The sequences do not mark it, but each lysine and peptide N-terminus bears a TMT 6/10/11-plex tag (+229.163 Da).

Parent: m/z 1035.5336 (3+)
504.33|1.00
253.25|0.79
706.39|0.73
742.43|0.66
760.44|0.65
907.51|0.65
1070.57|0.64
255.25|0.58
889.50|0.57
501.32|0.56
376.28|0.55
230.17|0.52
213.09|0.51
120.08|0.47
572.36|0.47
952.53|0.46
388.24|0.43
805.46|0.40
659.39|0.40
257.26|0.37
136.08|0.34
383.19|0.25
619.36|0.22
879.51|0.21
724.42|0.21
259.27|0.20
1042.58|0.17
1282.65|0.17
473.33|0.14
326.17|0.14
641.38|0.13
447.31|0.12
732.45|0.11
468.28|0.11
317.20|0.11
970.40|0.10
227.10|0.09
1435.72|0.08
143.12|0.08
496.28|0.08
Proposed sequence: SAIASTFYPDLGIEDDDIFVSDGAK [confident, 99%]
PTMs: only the fixed ones
Formula: C134[13C]8H216N28[15N]2O47
Monoisotopic mass: 3103.5643 Da
Cleavages seen: 16 of 24
Species: Pisum sativum
Measured neutral mass: 3103.579 Da
Annotated peaks: 120.08 [immonium F], 136.08 [immonium Y], 213.09 [int. PD], 230.17 [intact tag], 317.20 [b1], 326.17 [int. PDL], 376.28 [y1], 383.19 [int. PDLG], 388.24 [b2], 447.31 [y2], 473.33 [a3], 496.28 [int. PDLGI], 501.32 [b3], 504.33 [y3], 572.36 [b4], 619.36 [y4], 641.38 [b5-H2O], 659.39 [b5], 706.39 [y5], 732.45 [a6], 742.43 [b6-H2O], 760.44 [b6], 805.46 [y6], 879.51 [a7], 889.50 [b7-H2O], 907.51 [b7], 952.53 [y7], 1042.58 [a8], 1070.57 [b8], 1282.65 [b10]

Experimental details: The origin of the sample is Lathyrus oleraceus subsp. oleraceus. Conditions of this sample: material: seed protein isolate. Protein digestion was performed with trypsin. The instrument in this experiment was Q Exactive.